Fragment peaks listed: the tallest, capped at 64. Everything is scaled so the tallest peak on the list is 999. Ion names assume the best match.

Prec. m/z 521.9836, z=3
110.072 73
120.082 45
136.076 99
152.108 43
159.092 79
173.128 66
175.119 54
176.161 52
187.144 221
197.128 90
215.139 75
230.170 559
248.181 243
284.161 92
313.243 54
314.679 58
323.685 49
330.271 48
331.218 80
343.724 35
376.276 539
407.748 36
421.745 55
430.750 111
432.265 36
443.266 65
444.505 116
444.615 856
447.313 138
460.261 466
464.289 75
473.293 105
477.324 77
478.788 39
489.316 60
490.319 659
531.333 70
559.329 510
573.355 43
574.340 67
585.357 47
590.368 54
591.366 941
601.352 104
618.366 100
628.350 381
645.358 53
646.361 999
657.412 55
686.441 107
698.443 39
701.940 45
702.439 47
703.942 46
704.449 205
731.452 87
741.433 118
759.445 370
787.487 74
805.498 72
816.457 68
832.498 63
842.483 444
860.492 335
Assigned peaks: int LT-CO at 187.144, int LT-H2O at 197.128, int LT at 215.139, cleaved tag at 230.170, b1 at 331.218, y4-H2O^2+ at 343.724, y1 at 376.276, a2 at 432.265, b2 at 460.261, y2-NH3 at 473.293, y2 at 490.319, a3 at 531.333, b3 at 559.329, y3-H2O at 573.355, y3-NH3 at 574.340, y3 at 591.366, a4 at 618.366, b4-H2O at 628.350, b4 at 646.361, y4-H2O at 686.441, y4 at 704.449, a5 at 731.452, b5-H2O at 741.433, b5 at 759.445, y5-H2O at 787.487, y5 at 805.498, a6 at 832.498, b6-H2O at 842.483, b6 at 860.492
Ranking:
  [TMT6plex]-TEVSLTLTNK[TMT6plex] [0.99]
Mods: a TMT 6/10/11-plex tag on the N-terminus and a TMT 6/10/11-plex tag on K10
Molecular formula: C63[13C]8H124N14[15N]2O22
Monoisotopic mass: 1562.9285 Da
Precursor mass error: +0.3 ppm
Share of listed intensity explained: 71%
Backbone bonds with an ion: 9 of 9
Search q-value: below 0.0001
Protein: IQ motif containing GTPase activating protein 1 (Iqgap1, A0A8I6AJK7)
Protein's organism: Rattus norvegicus
Neutral mass: 1562.929 Da

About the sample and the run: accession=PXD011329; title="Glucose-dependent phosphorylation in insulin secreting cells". The sample was taken from Rattus norvegicus. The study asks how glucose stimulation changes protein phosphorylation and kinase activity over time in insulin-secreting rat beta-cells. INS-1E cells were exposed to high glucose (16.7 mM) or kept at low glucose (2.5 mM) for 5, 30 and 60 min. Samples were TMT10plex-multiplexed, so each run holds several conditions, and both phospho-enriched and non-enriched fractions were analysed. The sample: strain: INS-1E; material: cell lysate; medium: Krebs-Ringer bicarbonate HEPES buffer; multiplexed conditions: high glucose 16.7 mM and low glucose 2.5 mM at 5, 30 and 60 min. The peptides result from digestion with trypsin. Recorded on LTQ Orbitrap Elite.